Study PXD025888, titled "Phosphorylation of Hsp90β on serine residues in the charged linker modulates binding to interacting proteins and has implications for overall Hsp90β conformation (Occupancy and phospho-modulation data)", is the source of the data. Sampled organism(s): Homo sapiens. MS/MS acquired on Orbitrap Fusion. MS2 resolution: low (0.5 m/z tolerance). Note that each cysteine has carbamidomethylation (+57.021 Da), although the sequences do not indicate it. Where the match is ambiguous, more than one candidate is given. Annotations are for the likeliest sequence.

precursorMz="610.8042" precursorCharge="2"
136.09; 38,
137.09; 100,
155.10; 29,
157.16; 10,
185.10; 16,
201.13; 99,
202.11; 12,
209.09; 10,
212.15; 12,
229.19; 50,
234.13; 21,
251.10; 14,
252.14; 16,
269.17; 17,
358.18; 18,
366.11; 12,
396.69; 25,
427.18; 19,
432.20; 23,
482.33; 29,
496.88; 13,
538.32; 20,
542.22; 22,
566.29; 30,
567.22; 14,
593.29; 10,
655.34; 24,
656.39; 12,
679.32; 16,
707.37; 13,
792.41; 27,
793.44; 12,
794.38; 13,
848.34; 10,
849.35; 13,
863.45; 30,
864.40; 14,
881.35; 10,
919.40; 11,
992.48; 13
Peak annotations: 155.10: y1+, 269.17: y2+, 427.18: y4+, 542.22: y5+, 655.34: y6+, 792.41: y7+, 396.69: y7++, 863.45: y8+, 992.48: y9+, 496.88: y9++, 229.19: b2+, 358.18: b3+, 566.29: b5+, 679.32: b6+, 794.38: b7+, 881.35: b8+, 137.09: y1-H2O+, 251.10: y2-H2O+, 252.14: y2-NH3+, 201.13: a2+, 432.20: y8++ or b8-H2O++, 567.22: b5+ isotope, 656.39: y6+ isotope, 793.44: y7+ isotope, 864.40: y8+ isotope
Interpretation: DLEAHIDSANK(+8.01), very strong
Modifications: a heavy SILAC label on K11
Calculated mass: 1219.5924 Da
Error: +1.2 ppm
Intensity explained: 74%
From protein: Myosin-9 (MYH9, P35579)
Protein positions: 1621-1631
Stretches of unproven order: D1-L2